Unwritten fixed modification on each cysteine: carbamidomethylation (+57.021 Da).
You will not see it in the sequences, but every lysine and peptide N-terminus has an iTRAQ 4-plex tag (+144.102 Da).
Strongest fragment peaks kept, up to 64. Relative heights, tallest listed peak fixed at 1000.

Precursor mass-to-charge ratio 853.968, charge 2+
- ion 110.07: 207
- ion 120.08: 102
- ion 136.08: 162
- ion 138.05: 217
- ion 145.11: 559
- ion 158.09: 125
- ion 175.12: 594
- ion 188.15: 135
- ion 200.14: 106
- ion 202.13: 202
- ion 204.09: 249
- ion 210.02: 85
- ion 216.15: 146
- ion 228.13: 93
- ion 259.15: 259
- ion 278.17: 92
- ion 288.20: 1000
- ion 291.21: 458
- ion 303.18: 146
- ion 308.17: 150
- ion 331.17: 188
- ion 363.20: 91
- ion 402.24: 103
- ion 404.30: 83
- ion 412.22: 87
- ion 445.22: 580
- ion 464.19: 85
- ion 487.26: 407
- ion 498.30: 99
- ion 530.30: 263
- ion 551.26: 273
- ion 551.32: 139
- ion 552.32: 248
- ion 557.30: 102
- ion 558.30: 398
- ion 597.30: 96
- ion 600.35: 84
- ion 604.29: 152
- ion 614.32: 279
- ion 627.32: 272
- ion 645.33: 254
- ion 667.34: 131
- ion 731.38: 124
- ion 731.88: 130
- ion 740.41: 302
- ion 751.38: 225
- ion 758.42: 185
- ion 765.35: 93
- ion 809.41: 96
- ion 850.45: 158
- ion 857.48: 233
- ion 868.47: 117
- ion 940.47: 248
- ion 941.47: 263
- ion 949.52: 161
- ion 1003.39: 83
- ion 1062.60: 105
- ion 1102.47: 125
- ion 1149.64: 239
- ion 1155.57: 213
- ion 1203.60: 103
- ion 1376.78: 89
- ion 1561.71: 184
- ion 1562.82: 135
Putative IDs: {"GENLSLVVHGPGDIR": "99%"}
Modified residues: only the fixed ones | Elemental formula: C71[13C]3H123N22[15N]O23 | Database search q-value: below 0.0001
Peak identities: y_1 175.12 | y_2 288.20 | y_5 557.30 | y_6 614.32 | y_7 751.38 | y_8 850.45 | y_9 949.52 | y_10 1062.60 | y_11 1149.64 | b_1 202.13 | b_2 331.17 | b_3 445.22 | b_4 558.30 | b_5 645.33 | b_6 758.42 | b_7 857.48 | y_1-NH3 158.09 | y_6-NH3 597.30 | b_5-H2O 627.32 | b_6-H2O 740.41 | a_2 303.18 | a_4 530.30 | int NL-CO 200.14 | int NL 228.13 | imm(H) 110.07 | whole tag 145.11

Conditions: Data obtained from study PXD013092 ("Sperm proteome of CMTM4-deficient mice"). Taxonomy: Mus musculus. The peptides result from digestion with trypsin. Spectra from Q Exactive.